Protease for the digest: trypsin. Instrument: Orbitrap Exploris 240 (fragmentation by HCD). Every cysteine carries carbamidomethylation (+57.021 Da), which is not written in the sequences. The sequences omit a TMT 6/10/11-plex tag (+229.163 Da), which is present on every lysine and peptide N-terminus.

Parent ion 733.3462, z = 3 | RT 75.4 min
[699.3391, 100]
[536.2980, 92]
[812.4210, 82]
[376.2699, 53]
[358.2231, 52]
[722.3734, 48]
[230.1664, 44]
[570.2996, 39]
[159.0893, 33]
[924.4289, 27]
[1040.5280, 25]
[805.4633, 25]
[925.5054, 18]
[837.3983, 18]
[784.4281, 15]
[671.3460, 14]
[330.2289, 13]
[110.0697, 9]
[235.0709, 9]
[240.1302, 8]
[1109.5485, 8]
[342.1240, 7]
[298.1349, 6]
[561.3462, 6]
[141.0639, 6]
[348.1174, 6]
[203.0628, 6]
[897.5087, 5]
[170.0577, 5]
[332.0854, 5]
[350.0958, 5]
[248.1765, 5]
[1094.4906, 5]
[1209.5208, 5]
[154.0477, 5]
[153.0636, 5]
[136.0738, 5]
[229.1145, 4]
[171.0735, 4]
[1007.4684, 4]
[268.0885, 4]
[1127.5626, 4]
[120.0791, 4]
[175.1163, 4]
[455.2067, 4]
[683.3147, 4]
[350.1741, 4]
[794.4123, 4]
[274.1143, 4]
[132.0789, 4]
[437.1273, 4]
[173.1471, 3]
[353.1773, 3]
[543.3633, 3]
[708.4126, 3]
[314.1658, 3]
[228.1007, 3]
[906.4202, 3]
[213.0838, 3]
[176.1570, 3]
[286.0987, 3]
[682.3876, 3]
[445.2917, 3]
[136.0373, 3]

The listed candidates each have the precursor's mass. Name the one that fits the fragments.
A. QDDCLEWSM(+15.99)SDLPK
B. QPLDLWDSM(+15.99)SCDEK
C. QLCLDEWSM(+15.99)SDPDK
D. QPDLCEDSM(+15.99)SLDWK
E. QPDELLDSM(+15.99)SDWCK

E; QPDELLDSM(+15.99)SDWCK. Ion matches (b and y): 2 for A, 2 for B, 2 for C, 3 for D and 12 for E.

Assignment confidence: high
Assignments:
ion	m/z
immonium W	159.0893
int(DS)	203.0628
int(PD)	213.0838
int(LD)	229.1145
intact tag	230.1664
int(SM(+15.99))	235.0709
a1	330.2289
int(DSM(+15.99)-18)	332.0854
int(PDE)	342.1240
int(DSM(+15.99))	350.0958
y3-17(2+)	353.1773
b1	358.2231
y1	376.2699
int(DSM(+15.99)S)	437.1273
int(PDEL)	455.2067
y2	536.2980
b3	570.2996
a4	671.3460
int(PDELLD)	683.3147
b4	699.3391
y3	722.3734
a5	784.4281
b5-18	794.4123
b5	812.4210
y4	837.3983
a6	897.5087
y5-18	906.4202
y5	924.4289
b6	925.5054
y6-64	1007.4684
b7	1040.5280
y7-64	1094.4906
b8-18	1109.5485
b8	1127.5626
y8-64	1209.5208